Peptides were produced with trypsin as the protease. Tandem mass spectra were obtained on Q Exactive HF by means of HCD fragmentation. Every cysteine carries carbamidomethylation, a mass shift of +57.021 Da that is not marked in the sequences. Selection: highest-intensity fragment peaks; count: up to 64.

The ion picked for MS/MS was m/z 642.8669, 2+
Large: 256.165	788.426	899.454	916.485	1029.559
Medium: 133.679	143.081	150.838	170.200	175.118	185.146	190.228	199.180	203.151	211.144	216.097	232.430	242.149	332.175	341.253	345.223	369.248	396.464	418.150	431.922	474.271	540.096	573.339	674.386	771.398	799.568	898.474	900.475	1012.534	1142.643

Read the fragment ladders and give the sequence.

The precursor, m/z 642.8669 with charge state 2+, has neutral mass 1283.719 Da.

y ions: C-terminus first, starting mass water plus a proton (19.018):
y1 175.118: +156.100 = R
y3 345.223: +170.105 = a gap (could be A + V, or G + L/I, in either order)
y4 474.271: +129.048 = E
y5 573.339: +99.068 = V
y6 674.386: +101.047 = T
y7 788.426: +114.040 = N
y8 916.485: +128.059 = Q
y9 1029.559: +113.074 = L/I
y10 1142.643: +113.084 = L/I
Between the last y ion and the whole peptide (MH+): 142.08 = possibly A + A

The b series is read from the N-terminus and starts from a proton (1.007):
b2 143.081: +142.074 = possibly A + A
b3 256.165: +113.084 = L/I
b4 369.248: +113.083 = L/I

Combined: [142.074 Da]LLQNTVE[170.105 Da]R. These steps give only the mass of each gap. Any L could be I.

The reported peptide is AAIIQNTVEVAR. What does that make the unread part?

- AA: calculated 142.074, observed 142.074
- VA: calculated 170.106, observed 170.105
Total: 1283.720 Da calculated, 1283.719 Da from the precursor.

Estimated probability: 99%
Ions assigned:
| m/z | ion |
|---|---|
| 143.081 | b2 |
| 175.118 | y1 |
| 216.097 | int NT |
| 242.149 | int IQ |
| 256.165 | b3 |
| 341.253 | a4 |
| 345.223 | y3 |
| 369.248 | b4 |
| 474.271 | y4 |
| 573.339 | y5 |
| 674.386 | y6 |
| 771.398 | y7-NH3 |
| 788.426 | y7 |
| 898.474 | y8-H2O |
| 899.454 | y8-NH3 |
| 916.485 | y8 |
| 1012.534 | y9-NH3 |
| 1029.559 | y9 |
| 1142.643 | y10 |